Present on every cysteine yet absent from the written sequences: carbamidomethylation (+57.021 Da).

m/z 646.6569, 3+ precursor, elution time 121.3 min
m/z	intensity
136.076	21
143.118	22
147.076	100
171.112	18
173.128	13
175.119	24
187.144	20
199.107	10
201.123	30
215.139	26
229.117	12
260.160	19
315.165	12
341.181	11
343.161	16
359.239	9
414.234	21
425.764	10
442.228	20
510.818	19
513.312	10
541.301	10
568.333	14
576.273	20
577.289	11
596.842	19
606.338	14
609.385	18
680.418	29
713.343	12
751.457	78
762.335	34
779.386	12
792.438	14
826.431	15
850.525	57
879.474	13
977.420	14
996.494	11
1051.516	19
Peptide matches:
#1 ISGGLYVVTASQGEGESQR, 0.90
PTMs: none
Formula: C81H132N24O31
Theoretical neutral mass: 1936.9490 Da
Bonds covered: 6 of 18
Residues the ladder does not order: I1-S2, L5-A10, S11-Q12, G13-E14, G15-Q18
Fragment annotation:
175.12,y1
576.27,y5
762.34,y7
977.42,y9
201.12,b2
315.17,b4
173.13,a2
136.08,Imm-Y

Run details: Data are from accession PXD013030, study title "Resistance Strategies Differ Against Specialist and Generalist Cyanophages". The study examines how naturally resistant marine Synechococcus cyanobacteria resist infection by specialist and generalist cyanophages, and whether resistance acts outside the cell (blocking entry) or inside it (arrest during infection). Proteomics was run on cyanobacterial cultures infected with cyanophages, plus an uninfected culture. Sample details: organism: Synechococcus; treatment: cyanophage infection. Proteins were proteolysed with trypsin. Which instrument and fragmentation? Q Exactive and HCD.